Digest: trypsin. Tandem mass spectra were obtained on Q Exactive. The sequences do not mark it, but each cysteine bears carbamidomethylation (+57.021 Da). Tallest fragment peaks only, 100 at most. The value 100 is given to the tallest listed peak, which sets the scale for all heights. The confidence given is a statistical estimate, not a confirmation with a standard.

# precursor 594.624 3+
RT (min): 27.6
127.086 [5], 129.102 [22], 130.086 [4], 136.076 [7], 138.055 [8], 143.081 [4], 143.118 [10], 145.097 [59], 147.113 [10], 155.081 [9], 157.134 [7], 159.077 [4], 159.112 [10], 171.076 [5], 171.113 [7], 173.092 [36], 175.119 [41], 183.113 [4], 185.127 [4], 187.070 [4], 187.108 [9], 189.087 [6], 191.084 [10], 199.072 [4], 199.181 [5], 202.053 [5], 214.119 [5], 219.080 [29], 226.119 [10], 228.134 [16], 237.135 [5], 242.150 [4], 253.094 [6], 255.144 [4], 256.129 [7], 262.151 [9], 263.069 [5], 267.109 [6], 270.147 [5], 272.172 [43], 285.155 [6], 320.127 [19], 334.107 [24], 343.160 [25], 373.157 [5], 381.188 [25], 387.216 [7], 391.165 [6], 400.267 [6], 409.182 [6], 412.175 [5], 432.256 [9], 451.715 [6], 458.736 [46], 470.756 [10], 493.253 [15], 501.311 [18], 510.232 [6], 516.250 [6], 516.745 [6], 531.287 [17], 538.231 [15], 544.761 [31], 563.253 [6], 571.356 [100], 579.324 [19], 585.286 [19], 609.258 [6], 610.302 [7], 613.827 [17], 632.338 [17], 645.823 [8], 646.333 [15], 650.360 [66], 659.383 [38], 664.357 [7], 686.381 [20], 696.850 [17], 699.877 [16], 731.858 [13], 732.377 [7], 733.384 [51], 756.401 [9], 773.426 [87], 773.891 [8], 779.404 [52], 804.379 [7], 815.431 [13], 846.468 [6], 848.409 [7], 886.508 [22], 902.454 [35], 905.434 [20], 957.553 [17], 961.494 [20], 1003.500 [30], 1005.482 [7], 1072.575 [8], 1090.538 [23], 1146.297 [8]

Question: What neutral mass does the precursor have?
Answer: 1780.850 Da, the result of (m/z minus 1.00728) times 3.

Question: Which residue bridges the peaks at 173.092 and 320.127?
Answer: The distance between the peaks is 147.035, which fits the residue mass of methionine (M) with oxidation, 147.035.

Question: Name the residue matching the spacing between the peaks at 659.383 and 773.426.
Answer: A residue mass of 114.043, that of asparagine (N), matches the observed gap of 114.043.

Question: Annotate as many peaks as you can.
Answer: 145.10: a2; 155.08: b2-H2O; 173.09: b2; 175.12: y1; 255.14: y2-NH3; 256.13: b3-CH4SO; 272.17: y2; 285.16: ING internal; 320.13: b3; 334.11: AM(ox)D internal; 373.16: b4-H2O; 387.22: y7++; 391.17: b4; 400.27: y3; 470.76: y9-NH3++; 501.31: y4; 563.25: b6; 610.30: y11++; 613.83: y12-CH4SO++; 645.82: y12++; 659.38: y6; 731.86: y14++; 756.40: y7-NH3; 773.43: y7; 804.38: b16++; 886.51: y8; 957.55: y9; 1072.58: y10

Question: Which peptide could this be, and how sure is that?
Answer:
1. TAM(ox)ATAM(ox)DAINGTTKPR	99%

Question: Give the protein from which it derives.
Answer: enoyl-CoA hydratase (PANT1444_LOCUS7094, A0A7S0ED77), residues 229 to 245.

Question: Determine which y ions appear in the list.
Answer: y1, y2, y3, y4, y6, y7, y8, y9, y10, y11, y12 and y14.

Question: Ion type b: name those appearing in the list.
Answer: b2, b3, b4, b6 and b16.

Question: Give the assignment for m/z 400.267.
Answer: At m/z 400.267: y3, corresponding to the last 3 residues (KPR), charge 1+.